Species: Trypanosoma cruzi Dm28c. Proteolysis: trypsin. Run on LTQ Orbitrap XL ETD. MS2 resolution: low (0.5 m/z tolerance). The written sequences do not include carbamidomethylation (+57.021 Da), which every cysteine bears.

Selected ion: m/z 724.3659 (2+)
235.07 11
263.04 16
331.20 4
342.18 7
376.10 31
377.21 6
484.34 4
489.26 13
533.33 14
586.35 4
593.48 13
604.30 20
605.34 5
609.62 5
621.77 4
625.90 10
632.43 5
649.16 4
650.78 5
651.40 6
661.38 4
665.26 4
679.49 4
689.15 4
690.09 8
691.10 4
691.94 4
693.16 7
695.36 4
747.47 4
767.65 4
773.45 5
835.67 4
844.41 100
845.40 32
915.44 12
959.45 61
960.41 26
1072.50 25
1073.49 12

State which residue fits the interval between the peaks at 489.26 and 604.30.
The gap comes to 115.04. The residue that fits is aspartate (D), residue mass 115.03.

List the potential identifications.
* DFLLDPDVGGMLR (0.99)

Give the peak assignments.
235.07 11 a2
263.04 16 b2
331.20 4 ?
342.18 7 ?
376.10 31 b3
377.21 6 b3 iso1
484.34 4 ?
489.26 13 b4
533.33 14 y5
586.35 4 b5-H2O
593.48 13 y11^2
604.30 20 b5
605.34 5 b5 iso1
609.62 5 ?
621.77 4 ?
625.90 10 ?
632.43 5 y6
649.16 4 ?
650.78 5 ?
651.40 6 ?
661.38 4 ?
665.26 4 ?
679.49 4 ?
689.15 4 ?
690.09 8 ?
691.10 4 ?
691.94 4 ?
693.16 7 ?
695.36 4 ?
747.47 4 y7
767.65 4 ?
773.45 5 ?
835.67 4 ?
844.41 100 y8
845.40 32 y8 iso1
915.44 12 b8
959.45 61 y9
960.41 26 y9 iso1
1072.50 25 y10
1073.49 12 y10 iso1

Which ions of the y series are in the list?
y5, y6, y7, y8, y9, y10 and y11.

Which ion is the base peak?
You are looking at y8 at m/z 844.41, which corresponds to the last 8 residues (PDVGGMLR), charge 1+.